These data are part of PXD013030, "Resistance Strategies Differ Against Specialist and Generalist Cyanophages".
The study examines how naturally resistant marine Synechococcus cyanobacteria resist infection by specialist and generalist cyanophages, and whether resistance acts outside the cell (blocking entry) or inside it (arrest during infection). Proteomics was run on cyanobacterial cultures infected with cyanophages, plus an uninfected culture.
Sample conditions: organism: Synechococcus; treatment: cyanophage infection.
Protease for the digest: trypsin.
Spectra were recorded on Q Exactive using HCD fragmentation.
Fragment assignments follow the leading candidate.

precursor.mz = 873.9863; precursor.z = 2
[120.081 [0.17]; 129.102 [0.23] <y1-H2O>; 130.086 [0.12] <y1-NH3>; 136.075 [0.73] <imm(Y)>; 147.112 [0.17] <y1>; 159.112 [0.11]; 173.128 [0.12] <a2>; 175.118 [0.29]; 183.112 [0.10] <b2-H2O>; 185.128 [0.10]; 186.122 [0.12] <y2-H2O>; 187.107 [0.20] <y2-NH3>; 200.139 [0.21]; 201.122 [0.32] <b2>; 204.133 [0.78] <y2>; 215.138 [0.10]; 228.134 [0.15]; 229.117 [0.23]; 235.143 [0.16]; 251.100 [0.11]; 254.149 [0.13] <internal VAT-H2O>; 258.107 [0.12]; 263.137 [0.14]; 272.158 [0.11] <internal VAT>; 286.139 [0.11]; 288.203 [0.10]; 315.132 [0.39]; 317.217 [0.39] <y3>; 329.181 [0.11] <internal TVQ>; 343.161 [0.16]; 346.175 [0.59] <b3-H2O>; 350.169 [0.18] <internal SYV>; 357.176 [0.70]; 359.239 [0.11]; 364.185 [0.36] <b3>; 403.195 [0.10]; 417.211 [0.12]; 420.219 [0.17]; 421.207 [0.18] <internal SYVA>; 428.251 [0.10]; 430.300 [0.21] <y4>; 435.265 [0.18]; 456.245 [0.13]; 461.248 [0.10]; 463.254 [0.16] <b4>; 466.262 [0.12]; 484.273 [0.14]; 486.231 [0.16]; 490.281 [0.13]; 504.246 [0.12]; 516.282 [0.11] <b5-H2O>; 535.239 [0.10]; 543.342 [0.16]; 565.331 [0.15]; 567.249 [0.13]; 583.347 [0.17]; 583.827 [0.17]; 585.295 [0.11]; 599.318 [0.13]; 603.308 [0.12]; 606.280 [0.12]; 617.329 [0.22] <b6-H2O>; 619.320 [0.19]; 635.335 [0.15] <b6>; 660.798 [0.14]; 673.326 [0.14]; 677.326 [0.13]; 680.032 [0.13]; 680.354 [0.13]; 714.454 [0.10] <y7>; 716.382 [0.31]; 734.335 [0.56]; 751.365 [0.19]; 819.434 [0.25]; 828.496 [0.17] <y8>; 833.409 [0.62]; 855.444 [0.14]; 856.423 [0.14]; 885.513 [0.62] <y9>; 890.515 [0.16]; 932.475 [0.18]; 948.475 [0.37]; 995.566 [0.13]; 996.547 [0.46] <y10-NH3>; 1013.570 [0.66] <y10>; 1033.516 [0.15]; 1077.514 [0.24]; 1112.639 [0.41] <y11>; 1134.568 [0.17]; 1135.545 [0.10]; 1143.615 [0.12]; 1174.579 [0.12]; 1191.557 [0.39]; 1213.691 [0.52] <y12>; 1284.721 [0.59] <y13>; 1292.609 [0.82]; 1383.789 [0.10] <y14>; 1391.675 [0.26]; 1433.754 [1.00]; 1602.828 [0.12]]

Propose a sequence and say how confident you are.
- LSYVATVQGNGNLLIGK (99%)

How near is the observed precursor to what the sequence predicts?
The calculated value is m/z 873.9911, and the resulting error is -5.5 ppm.

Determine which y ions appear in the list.
y1, y2, y3, y4, y7, y8, y9, y10, y11, y12, y13 and y14.

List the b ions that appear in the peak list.
b2, b3, b4 and b6.